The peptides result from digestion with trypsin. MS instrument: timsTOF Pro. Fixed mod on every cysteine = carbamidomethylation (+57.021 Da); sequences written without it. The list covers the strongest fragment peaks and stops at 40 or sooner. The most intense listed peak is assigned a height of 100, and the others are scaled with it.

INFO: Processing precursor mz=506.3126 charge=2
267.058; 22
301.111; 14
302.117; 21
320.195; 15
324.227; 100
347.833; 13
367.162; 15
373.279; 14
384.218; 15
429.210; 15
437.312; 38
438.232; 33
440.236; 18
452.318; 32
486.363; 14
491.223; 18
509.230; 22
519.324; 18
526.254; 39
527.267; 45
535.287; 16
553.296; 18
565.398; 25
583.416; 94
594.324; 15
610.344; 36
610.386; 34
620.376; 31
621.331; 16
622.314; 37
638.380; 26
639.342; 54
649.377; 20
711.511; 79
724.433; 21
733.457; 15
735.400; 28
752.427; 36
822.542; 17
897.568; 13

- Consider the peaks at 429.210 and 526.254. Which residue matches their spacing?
  The spacing comes out at 97.044. That corresponds to proline (P), residue mass 97.053.

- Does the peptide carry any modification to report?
  None to report.

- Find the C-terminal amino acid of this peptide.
  Lysine [K].

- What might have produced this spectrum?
  NGEKPILLK, almost certain

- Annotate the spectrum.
  373.279 y3 +LLK, 486.363 y4 +I, 583.416 y5 +P, 711.511 y6 +K, 897.568 y8 +GE, 301.111 b3 +NGE, 429.210 b4 +K, 526.254 b5 +P, 639.342 b6 +I, 752.427 b7 +L, 822.542 y7-18, 509.230 b5-17, 621.331 b6-18, 622.314 b6-17, 735.400 b7-17, 724.433 a7, 324.227 int. PIL, 437.312 int. PILL, 452.318 int. KPIL